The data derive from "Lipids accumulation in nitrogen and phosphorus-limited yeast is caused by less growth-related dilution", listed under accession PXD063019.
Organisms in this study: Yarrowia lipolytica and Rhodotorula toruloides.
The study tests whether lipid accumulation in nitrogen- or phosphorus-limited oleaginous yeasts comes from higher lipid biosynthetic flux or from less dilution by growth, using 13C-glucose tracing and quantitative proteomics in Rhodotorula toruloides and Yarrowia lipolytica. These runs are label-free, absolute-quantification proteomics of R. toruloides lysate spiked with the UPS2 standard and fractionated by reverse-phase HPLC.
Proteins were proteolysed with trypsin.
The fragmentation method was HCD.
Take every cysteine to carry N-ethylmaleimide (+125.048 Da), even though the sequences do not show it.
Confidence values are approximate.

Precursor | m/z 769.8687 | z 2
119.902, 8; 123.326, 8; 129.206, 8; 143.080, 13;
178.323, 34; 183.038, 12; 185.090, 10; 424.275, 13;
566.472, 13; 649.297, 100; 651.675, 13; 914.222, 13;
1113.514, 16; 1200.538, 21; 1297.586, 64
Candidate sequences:
  AAVPSASETQSAYEK, probability 90%
Modified residues: none; Chemical formula: C65H103N17O26; Monoisotopic mass: 1537.7260 Da; Mass error: -2.1 ppm; Share of listed intensity explained: 65%; Backbone bonds with an ion: 4 of 14; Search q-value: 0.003; Observed mass: 1537.723 Da
Matched peaks: b2 143.08; internal-PS 185.09; y12²⁺ 649.30; y10 1113.51; y11 1200.54; y12 1297.59